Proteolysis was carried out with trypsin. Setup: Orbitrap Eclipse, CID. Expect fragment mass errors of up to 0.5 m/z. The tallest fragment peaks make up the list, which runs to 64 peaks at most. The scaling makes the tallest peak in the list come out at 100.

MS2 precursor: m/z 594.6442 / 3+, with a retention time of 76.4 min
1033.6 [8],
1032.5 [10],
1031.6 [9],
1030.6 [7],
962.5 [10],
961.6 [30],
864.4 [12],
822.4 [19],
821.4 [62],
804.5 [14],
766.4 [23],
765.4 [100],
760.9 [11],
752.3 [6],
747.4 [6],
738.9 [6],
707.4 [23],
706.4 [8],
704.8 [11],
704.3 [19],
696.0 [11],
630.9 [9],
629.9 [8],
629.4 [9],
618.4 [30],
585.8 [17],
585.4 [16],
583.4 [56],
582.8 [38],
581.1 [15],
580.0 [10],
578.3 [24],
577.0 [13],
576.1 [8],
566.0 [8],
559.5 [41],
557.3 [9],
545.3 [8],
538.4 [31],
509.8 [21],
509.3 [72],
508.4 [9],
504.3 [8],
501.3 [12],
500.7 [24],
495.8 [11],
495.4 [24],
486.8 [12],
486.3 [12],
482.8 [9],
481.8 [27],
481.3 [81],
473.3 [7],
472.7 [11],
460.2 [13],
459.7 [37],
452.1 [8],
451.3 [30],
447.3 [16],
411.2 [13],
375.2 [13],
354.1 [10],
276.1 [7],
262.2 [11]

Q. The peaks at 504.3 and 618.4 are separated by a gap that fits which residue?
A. The gap equals 114.1 and corresponds to asparagine (N), which has a residue mass of 114.0.

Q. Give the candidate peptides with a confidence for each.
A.
1. [+304.2071]-AAMENPVFNEISR, probability 0.99

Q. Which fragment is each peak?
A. y6 = 765.4, y8^2 = 481.3, b7^2 = 509.3, b5 = 821.4, b8^2 = 582.8, b6^2 = 459.7, y9^2 = 538.4, y5 = 618.4, y8 = 961.6, b3 = 578.3, b4 = 707.4, y6 iso1 = 766.4, b5 iso1 = 822.4, b10^2 or y12^2 = 704.3, b2 = 447.3, b12^2 or b5-NH3 = 804.5, y3 = 375.2, y4-H2O = 486.3, y7 = 864.4, y2 = 262.2, b11^2 = 760.9, y8 iso1 = 962.5, b9-H2O^2 = 630.9, y4 = 504.3, y6-H2O = 747.4

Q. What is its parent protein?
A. serine-type D-Ala-D-Ala carboxypeptidase (KY5_3489c, A0A291QAI1), residues 791 to 803.

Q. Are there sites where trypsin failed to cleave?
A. No.

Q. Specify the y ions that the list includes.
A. y2, y3, y4, y5, y6, y7, y8 and y9.

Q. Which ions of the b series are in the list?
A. b2, b3, b4, b5, b6, b7, b8 and b11.